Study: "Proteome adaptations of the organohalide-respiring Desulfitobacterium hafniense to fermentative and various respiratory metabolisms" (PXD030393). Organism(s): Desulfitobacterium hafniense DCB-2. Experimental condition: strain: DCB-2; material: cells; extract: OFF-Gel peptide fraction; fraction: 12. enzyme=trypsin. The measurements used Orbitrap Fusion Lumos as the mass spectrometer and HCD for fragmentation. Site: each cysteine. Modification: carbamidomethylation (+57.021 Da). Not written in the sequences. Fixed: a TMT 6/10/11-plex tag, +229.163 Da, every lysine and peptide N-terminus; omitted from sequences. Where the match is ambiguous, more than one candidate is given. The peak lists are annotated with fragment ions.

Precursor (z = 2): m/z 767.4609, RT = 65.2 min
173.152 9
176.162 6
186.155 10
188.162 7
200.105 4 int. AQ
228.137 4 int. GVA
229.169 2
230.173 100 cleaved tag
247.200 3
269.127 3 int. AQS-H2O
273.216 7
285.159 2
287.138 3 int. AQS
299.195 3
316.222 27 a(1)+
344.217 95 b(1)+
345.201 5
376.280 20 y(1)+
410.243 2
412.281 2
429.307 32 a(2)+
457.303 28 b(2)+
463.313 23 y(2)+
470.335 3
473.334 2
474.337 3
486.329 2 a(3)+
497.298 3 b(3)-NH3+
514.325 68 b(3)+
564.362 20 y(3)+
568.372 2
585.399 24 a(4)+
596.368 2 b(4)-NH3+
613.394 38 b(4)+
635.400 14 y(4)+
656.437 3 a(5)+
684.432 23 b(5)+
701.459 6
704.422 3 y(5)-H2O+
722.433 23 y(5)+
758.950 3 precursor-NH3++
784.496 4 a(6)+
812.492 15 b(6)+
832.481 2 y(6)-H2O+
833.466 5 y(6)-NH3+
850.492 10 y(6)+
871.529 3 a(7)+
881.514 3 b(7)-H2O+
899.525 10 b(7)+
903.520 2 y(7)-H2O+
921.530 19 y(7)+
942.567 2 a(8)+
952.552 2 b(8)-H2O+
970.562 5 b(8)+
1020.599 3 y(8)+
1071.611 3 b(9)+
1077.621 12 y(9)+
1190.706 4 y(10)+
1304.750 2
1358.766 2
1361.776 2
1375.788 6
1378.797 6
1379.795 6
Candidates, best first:
- NIGVAQSATSK 99%
Mods: only the fixed ones; Calculated mass: 1532.8928 Da; Precursor error: +9.4 ppm; Matched intensity: 87%; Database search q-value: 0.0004; Protein match: Extracellular solute-binding protein family 3 (Dhaf_1043, B8FZM9); Protein positions: 167-177; Species: Desulfitobacterium hafniense; Neutral mass: 1532.907 Da; Residues whose order the peaks leave open: none